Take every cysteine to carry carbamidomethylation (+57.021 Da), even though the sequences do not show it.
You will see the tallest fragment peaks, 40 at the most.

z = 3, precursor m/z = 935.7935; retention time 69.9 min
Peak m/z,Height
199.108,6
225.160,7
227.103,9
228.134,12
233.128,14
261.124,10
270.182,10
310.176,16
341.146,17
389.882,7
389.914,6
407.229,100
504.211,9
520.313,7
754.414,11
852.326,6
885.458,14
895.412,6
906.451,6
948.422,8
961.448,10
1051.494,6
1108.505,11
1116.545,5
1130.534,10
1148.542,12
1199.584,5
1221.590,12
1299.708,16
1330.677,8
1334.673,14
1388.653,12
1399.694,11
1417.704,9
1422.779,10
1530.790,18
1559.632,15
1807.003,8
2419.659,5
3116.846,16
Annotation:
- 310.18: y2
- 407.23: y3
- 520.31: y4
- 754.41: y6
- 885.46: y7
- 1388.65: y11
- 270.18: b3
- 1116.55: b10
- 1330.68: b12
- 1417.70: b13
- 1199.58: b11-H2O
- 1399.69: b13-H2O
- 199.11: internal PE-CO
- 227.10: internal PE
- 233.13: internal PY-CO
- 261.12: internal PY
- 341.15: internal PEN
- 504.21: internal PENY
Best candidate: VAVFDTAFHQTLSPENYMYAIPYK (confidence 0.90)
Formula: C132H189N29O37S | Calculated mass: 2804.3520 Da | Error: +2.4 ppm | Matched intensity: 55% | Cleavages seen: 9 of 23 | Protein: Acetate kinase (ackA, A0A0B7H073) | Neutral mass: 2804.359 Da | Residues whose order the peaks leave open: V1-V3, F4-Q10, T11-L12, P14-Y17, Y19-A20, Y23-K24

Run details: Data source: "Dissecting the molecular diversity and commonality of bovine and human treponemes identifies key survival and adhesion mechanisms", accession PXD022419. Conditions of this sample: organism: Treponema phagedenis; material: cell pellet. Protease for the digest: trypsin. The instrument was Q Exactive.